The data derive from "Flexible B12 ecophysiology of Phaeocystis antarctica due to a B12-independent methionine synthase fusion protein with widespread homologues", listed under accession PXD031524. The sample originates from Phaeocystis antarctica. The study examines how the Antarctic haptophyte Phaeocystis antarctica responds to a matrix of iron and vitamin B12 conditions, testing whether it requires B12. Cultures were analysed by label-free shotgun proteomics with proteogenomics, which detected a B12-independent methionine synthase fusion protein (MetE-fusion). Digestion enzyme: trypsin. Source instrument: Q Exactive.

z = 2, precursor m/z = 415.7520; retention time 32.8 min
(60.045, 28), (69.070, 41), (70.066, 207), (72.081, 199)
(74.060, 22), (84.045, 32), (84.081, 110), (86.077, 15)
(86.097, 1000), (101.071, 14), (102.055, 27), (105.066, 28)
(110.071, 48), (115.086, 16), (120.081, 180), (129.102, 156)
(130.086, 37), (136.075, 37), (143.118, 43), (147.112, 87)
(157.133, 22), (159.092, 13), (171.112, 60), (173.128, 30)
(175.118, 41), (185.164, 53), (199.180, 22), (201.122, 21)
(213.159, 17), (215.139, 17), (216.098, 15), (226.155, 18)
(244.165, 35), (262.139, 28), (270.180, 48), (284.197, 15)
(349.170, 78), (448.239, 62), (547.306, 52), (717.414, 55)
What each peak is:
y1: 147.112
y2: 262.139
y3: 349.170
y4: 448.239
y5: 547.306
y7: 717.414
b2: 171.112
b3: 284.197
y1-H2O: 129.102
y1-NH3: 130.086
a2: 143.118
IV-CO internal: 185.164
IV internal: 213.159
GIV internal: 270.180
imm. S: 60.045
imm. V: 72.081
imm. K-NH3: 84.081
imm. L/I: 86.097
Suggested sequence: IGIVVSDK
Match confidence: firm
PTMs: none | Precursor error: -1.8 ppm | Share of listed intensity explained: 70% | From protein: Small ribosomal subunit protein uS17c (rps17, G9FI71) | Protein positions: 7-14 | Protein's organism: Phaeocystis antarctica | Order not fixed by the main ion series: none